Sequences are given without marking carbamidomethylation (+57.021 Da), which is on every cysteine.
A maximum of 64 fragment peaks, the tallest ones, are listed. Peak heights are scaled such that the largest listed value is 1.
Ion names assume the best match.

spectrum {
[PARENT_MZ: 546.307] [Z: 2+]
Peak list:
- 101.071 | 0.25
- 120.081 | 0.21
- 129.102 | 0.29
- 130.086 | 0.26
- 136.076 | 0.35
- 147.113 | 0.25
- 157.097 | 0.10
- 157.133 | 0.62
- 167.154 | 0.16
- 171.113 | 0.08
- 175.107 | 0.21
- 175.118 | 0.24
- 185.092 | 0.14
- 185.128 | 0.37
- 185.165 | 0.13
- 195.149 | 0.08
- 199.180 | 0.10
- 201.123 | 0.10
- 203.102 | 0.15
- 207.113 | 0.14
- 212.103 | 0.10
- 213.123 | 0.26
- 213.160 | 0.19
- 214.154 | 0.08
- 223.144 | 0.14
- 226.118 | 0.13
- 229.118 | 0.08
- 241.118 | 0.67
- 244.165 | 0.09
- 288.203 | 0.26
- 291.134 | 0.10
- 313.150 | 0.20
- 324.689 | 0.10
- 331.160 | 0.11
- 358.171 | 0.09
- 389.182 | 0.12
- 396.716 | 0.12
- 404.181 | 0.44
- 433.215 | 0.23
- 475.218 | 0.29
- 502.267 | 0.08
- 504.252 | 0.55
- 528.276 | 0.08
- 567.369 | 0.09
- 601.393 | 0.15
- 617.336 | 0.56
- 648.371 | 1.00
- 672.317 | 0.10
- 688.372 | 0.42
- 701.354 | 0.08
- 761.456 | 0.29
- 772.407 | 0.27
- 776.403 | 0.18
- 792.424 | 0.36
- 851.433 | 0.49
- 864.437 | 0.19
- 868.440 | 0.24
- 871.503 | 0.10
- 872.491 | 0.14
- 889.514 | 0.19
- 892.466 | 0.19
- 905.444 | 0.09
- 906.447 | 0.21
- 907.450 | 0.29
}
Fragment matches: 648.371 is y5 | 136.076 is imm(Y) | 129.102 is y1-H2O | 761.456 is y6 | 130.086 is y1-NH3 | 147.113 is y1 | 101.071 is imm(Q) | 175.107 is a2 | 313.150 is b3-H2O | 889.514 is y7 | 203.102 is b2 | 872.491 is y7-NH3 | 185.092 is b2-H2O | 389.182 is int(PQY) | 331.160 is b3 | 324.689 is y5^2 | 502.267 is int(IPQY)
Proposed peptide: TTQIPQYLK, 98%
PTMs: none | Monoisotopic mass: 1090.6023 Da | Backbone bonds with an ion: 4 of 8 | Order not shown by the fragments: P5-L8

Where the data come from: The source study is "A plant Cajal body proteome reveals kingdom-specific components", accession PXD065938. Sample from Nicotiana benthamiana. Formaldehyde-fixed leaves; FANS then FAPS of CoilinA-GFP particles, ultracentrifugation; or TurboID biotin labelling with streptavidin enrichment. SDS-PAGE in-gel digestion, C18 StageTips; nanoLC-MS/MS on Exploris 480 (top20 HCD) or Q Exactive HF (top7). Experimental condition: material: leaf nuclear fractions and isolated Cajal bodies; extract: fluorescence-activated sorted nuclei and particles, crosslink reversed; method: label-free, Orbitrap Exploris 480, top20 HCD; pooled peak list. Digestion was done with trypsin. Where isotope peaks gave a fragment's charge, it was converted to its singly charged m/z.